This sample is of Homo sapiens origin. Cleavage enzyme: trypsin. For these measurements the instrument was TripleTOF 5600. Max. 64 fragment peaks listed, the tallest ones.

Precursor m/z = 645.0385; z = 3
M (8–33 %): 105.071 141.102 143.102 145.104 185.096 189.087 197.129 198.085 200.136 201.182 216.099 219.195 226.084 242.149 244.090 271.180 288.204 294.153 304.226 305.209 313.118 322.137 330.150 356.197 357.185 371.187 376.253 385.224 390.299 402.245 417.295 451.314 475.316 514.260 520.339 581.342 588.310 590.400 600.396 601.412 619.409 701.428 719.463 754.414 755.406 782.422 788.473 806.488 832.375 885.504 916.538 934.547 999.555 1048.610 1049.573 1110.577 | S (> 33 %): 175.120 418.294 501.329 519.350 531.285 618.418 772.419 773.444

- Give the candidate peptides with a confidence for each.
    (itraq8)-LTVTSQNLQLENLR: confident

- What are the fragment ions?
  175.120 y1
288.204 y2
402.245 y3
531.285 y4
772.419 y6
885.504 y7
999.555 y8
418.294 b1
519.350 b2
618.418 b3
719.463 b4
806.488 b5
934.547 b6
1048.610 b7
271.180 y2-NH3
385.224 y3-NH3
514.260 y4-NH3
754.414 y6-H2O
755.406 y6-NH3
1110.577 y9-NH3
501.329 b2-H2O
600.396 b3-H2O
788.473 b5-H2O
916.538 b6-H2O
390.299 a1
189.087 TS internal
198.085 SQ-H2O internal
216.099 SQ internal
242.149 LQ internal
244.090 EN internal
305.209 tag ion

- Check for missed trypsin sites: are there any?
  None were missed.

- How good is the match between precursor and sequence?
  Theory gives m/z 645.0388; the error is then -0.5 ppm.

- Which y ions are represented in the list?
  y1, y2, y3, y4, y6, y7 and y8.